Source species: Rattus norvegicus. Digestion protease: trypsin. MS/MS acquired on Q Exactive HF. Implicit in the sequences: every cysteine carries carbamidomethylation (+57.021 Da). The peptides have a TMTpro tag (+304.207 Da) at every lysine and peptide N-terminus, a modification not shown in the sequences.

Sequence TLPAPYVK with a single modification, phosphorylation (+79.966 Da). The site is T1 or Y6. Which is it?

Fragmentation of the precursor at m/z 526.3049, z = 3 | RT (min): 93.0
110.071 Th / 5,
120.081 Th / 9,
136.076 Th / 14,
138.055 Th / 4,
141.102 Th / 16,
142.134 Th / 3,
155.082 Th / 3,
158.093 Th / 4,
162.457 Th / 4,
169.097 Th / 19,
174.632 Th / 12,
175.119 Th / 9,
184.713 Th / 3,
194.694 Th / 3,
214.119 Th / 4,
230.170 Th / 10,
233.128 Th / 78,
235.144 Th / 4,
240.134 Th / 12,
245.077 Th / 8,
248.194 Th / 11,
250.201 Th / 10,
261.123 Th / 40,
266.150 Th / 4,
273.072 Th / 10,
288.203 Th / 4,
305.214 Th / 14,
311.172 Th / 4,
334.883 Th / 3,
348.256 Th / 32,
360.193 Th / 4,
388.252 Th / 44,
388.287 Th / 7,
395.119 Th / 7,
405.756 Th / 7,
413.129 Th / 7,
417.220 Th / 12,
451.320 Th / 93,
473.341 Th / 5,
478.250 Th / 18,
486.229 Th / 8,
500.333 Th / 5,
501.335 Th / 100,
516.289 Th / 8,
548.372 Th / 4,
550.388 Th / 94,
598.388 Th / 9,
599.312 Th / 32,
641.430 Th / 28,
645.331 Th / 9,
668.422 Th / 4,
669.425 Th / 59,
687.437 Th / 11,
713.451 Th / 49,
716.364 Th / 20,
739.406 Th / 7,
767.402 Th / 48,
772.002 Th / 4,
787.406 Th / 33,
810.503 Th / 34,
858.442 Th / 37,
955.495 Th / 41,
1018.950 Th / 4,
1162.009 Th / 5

The modification must be on T1, not on Y6, to fit y3 at 713.451, b4 at 767.402 and y4 at 810.503. With the modification at T1, the peptide reads T(ph)LPAPYVK.

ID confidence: confident
Identified fragments: 136.076 is imm(Y), 141.102 is internal-PA-CO, 169.097 is internal-PA, 233.128 is internal-PY-CO, 261.123 is internal-PY, 266.150 is internal-PAP, 305.214 is tag ion, 360.193 is internal-PYV, 405.756 is y4^2, 451.320 is y1, 486.229 is b1, 501.335 is b2-H3PO4, 550.388 is y2, 598.388 is b3-H3PO4, 599.312 is b2, 669.425 is b4-H3PO4, 713.451 is y3, 739.406 is a4, 767.402 is b4, 810.503 is y4